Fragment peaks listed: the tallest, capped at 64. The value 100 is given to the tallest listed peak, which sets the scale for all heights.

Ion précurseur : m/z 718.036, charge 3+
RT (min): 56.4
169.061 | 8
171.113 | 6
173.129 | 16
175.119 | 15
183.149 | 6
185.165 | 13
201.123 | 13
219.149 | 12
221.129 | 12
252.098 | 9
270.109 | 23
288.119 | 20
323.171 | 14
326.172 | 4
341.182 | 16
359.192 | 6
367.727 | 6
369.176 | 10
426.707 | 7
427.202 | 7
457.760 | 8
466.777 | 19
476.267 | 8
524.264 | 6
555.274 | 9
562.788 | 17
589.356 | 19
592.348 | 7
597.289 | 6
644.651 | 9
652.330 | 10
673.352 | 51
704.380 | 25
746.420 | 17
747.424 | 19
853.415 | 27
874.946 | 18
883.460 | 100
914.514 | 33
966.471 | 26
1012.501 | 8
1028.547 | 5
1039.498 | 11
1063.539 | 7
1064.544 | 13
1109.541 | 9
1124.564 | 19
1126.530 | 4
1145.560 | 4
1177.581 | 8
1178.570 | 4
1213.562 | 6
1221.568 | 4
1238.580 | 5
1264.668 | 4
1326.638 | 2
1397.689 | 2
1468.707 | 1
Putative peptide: EGTVPQRQNNNPLDLAVMR
Confidence: 90%
Modified residues: none | Chemical formula: C89H150N30O30S | Monoisotopic mass: 2151.0855 Da | Bonds covered: 8 of 18 | Protein match: Bromodomain adjacent to zinc finger domain protein 2A (Baz2a, Q91YE5) | Residues: 1557-1575 | Taxon: Mus musculus | Measured neutral mass: 2151.086 Da
Explained peaks:
ion	m/z
y15^2	883.460
y8	914.514
y6	704.380
b3-H2O	270.109
b3	288.119
y5	589.356
b10	1124.564
y15-NH3^2	874.946
y10-H2O^2	562.788
int(TV-CO)	173.129
y1	175.119
int(TV)	201.123
b4-H2O	369.176
y8^2	457.760
b2-H2O	169.061
y4	476.267
int(AV)	171.113
y9	1028.547
b11	1238.580
int(PLD)	326.172
b11-NH3	1221.568

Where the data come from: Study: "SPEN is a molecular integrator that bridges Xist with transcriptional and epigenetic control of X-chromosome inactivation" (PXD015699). The material is from Mus musculus. Experimental condition: material: nuclear extract; extract: GFP-trap immunoprecipitate. The peptides result from digestion with trypsin. The fragmentation method was HCD, and the measurements were made on Q Exactive HF-X.